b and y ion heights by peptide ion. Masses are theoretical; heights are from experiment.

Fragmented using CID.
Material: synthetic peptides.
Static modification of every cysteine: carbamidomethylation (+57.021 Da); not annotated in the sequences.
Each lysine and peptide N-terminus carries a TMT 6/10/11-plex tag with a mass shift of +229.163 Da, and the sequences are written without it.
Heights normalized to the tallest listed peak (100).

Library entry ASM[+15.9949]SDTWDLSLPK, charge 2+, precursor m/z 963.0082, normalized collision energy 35
301.207 3 b1
376.276 13 y1
388.239 3 b2
473.328 100 y2
535.275 2 b3
586.413 13 y3
622.307 1 b4
673.445 42 y4
737.334 24 b5
786.529 58 y5
838.381 6 b6
901.556 12 y6
1024.461 6 b7
1087.635 7 y7
1139.488 42 b8
1188.683 40 y8
1252.572 12 b9
1303.710 4 y9
1339.604 13 b10
1390.742 4 y10
1452.688 31 b11
1537.777 1 y11
1549.741 2 b12
1624.809 4 y12

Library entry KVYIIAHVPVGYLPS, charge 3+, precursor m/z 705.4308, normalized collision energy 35
203.103 3 y2
316.187 1 y3
573.886 1 b6 2+
642.416 9 b7 2+
691.950 9 b8 2+
732.393 3 y7
790.010 3 b10 2+
818.521 2 b11 2+
900.053 15 b12 2+
956.595 100 b13 2+
1382.892 3 b8

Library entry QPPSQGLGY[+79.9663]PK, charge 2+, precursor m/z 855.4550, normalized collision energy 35
358.229 53 b1
376.276 3 y1
455.282 4 b2
473.328 28 y2
552.334 2 b3
628.318 18 y9 2+
639.366 4 b4
676.844 100 y10 2+
716.358 7 y3
767.425 12 b5
773.380 16 y4
824.446 18 b6
886.464 3 y5
937.530 9 b7
943.485 13 y6
994.552 4 b8
1158.576 15 y8
1237.582 18 b9
1255.629 13 y9
1334.634 6 b10
1352.681 60 y10

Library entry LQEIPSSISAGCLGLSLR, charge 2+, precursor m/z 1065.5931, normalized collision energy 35
343.254 7 b1
471.313 14 b2
545.341 2 y5
573.819 3 y11 2+
600.355 56 b3
658.425 2 y6
713.440 40 b4
810.492 2 b5
818.455 2 y7
875.477 6 y8
897.524 3 b6
946.514 4 y9
984.556 4 b7
1033.546 22 y10
1097.640 4 b8
1146.630 4 y11
1184.672 3 b9
1233.662 4 y12
1255.710 2 b10
1312.731 2 b11
1320.694 4 y13
1417.747 100 y14
1472.762 2 b12
1530.831 14 y15
1585.846 2 b13
1642.867 2 b14
1659.873 6 y16
1755.951 2 b15
1787.932 7 y17
1956.067 2 b17

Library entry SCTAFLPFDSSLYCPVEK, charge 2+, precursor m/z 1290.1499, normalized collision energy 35
376.276 4 y1
477.233 3 b2
505.318 6 y2
578.281 8 b3
604.387 1 y3
649.318 26 b4
701.440 29 y4
796.386 59 b5
861.470 19 y5
909.470 75 b6
1006.523 2 b7
1024.533 16 y6
1137.618 5 y7
1153.591 5 b8
1224.650 6 y8
1268.618 33 b9
1311.682 44 y9
1355.650 3 b10
1426.708 7 y10
1442.682 4 b11
1555.766 8 b12
1573.777 3 y11
1670.830 100 y12
1718.830 13 b13
1783.914 16 y13
1878.860 13 b14
1930.982 8 y14

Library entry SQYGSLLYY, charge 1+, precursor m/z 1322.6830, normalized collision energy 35
445.261 5 b2
608.324 9 b3
665.346 9 b4
752.378 33 b5
865.462 62 b6
978.546 100 b7
1141.609 80 b8

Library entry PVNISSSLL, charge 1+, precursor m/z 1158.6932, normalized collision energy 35
426.291 40 b2
540.334 100 b3
653.418 83 b4
740.450 55 b5
827.482 35 b6
914.514 73 b7
1027.599 48 b8

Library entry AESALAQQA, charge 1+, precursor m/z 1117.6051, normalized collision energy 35
430.250 16 b2
517.282 20 b3
588.319 50 b4
701.403 89 b5
772.440 89 b6
900.499 100 b7
1028.557 97 b8

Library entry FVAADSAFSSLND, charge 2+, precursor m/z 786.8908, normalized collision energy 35
248.088 12 y2
361.172 9 y3
377.239 6 b1
448.204 12 y4
476.307 15 b2
535.236 30 y5
547.344 12 b3
618.381 15 b4
682.304 33 y6
733.408 18 b5
753.341 9 y7
820.440 15 b6
840.373 6 y8
891.477 76 b7
955.400 9 y9
1026.438 9 y10
1038.546 100 b8
1097.475 12 y11
1125.578 45 b9
1196.543 3 y12
1212.610 21 b10
1325.694 36 b11

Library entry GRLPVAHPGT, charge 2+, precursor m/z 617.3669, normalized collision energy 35
274.140 23 y3
376.753 1 b5 2+
411.199 3 y4
412.271 7 b6 2+
443.293 3 b2
480.801 100 b7 2+
482.236 4 y5
529.327 10 b8 2+
556.377 3 b3
557.838 29 b9 2+
581.304 2 y6
678.357 3 y7
752.498 6 b5
791.441 2 y8
823.535 19 b6
960.594 71 b7

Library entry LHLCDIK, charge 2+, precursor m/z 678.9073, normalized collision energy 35
343.254 23 b1
376.276 20 y1
377.218 5 b4 2+
434.731 2 b5 2+
480.313 26 b2
489.360 98 y2
507.784 23 y6 2+
593.397 21 b3
604.387 12 y3
753.428 5 b4
764.417 40 y4
868.455 100 b5
877.501 33 y5
981.539 14 b6
1014.560 43 y6

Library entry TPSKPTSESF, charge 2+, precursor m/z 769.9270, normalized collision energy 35
253.118 1 y2
331.218 39 b1
428.271 2 b2
485.310 1 b5 2+
515.303 4 b3
535.834 9 b6 2+
556.295 1 y8 2+
570.241 5 y5
579.350 17 b7 2+
604.822 11 y9 2+
643.871 98 b8 2+
667.293 19 y6
687.387 57 b9 2+
872.561 19 b4
1024.551 7 y7
1111.583 4 y8
1208.636 100 y9

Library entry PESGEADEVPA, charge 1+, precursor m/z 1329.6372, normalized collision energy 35
456.266 2 b2
543.298 2 b3
600.319 1 b4
729.362 6 b5
800.399 5 b6
915.426 35 b7
1044.468 54 b8
1143.537 100 b9
1240.589 2 b10